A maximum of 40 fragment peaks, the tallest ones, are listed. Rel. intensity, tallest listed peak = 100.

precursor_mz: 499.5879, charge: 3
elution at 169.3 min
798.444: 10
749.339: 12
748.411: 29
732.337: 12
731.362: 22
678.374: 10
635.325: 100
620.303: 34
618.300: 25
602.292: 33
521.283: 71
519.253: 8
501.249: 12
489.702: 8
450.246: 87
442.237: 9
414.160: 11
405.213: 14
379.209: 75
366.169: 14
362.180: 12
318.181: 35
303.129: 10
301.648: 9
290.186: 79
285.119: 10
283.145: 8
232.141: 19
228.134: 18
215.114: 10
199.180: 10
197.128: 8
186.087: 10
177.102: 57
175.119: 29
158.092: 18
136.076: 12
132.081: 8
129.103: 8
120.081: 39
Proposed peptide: [Carbamidomethyl]-FLSNTELNAAFGR
Certainty: medium
Neutral mass: 1495.742 Da
Peak annotations: 120.081 (immonium F); 158.092 (y_1-NH3); 175.119 (y_1); 177.102 (a_1); 186.087 (int NA); 215.114 (y_2-NH3); 228.134 (int LN); 232.141 (y_2); 285.119 (int SNT-H2O); 290.186 (a_2); 303.129 (int SNT); 318.181 (b_2); 362.180 (y_3-NH3); 379.209 (y_3); 405.213 (b_3); 450.246 (y_4); 501.249 (b_4-H2O); 519.253 (b_4); 521.283 (y_5); 602.292 (b_5-H2O); 618.300 (y_6-NH3); 620.303 (b_5); 635.325 (y_6); 748.411 (y_7); 749.339 (b_6)

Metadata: Digested with trypsin. Acquisition: HCD on Q Exactive.